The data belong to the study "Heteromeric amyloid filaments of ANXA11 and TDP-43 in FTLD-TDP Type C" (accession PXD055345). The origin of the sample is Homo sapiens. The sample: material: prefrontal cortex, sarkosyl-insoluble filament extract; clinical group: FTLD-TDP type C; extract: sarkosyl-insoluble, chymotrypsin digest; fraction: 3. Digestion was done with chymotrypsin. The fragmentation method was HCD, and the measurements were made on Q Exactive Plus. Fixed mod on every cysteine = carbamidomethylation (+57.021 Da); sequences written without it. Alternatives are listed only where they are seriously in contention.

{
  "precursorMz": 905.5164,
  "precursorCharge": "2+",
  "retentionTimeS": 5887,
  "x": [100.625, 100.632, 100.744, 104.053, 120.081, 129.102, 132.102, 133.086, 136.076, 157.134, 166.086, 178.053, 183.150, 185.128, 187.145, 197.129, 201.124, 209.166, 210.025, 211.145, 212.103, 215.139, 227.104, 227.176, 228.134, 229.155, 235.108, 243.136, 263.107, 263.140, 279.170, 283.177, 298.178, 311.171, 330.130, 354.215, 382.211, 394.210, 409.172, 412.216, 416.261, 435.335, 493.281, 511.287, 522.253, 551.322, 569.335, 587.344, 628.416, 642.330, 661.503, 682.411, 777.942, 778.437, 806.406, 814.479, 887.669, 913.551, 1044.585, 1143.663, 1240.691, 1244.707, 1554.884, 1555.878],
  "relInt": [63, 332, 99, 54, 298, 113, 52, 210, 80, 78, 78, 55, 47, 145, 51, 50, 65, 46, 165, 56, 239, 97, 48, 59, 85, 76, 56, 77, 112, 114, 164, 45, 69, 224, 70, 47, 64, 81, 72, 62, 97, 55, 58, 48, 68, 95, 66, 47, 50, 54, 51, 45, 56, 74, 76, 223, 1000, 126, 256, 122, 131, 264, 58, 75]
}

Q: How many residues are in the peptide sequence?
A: 18 residues in total.

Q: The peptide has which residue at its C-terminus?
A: That is leucine or isoleucine (L/I).

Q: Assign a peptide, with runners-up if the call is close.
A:
#1 AIAPNVTVMVGELVGARL [99%]

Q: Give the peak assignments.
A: y1+ (132.102), y4+ (416.261), y6+ (628.416), y8+ (814.479), y9+ (913.551), y10+ (1044.585), y11+ (1143.663), y12+ (1244.707), y15+ (1554.884), y15++ (777.942), b2+ (185.128), a2+ (157.134), int(VGA) (228.134), int(PNV) (311.171), int(APNV) (382.211), int(PNVTV) (511.287), int(PNVTVM) (642.330), imm(M) (104.053), y15++ M+1 (778.437), y15+ M+1 (1555.878)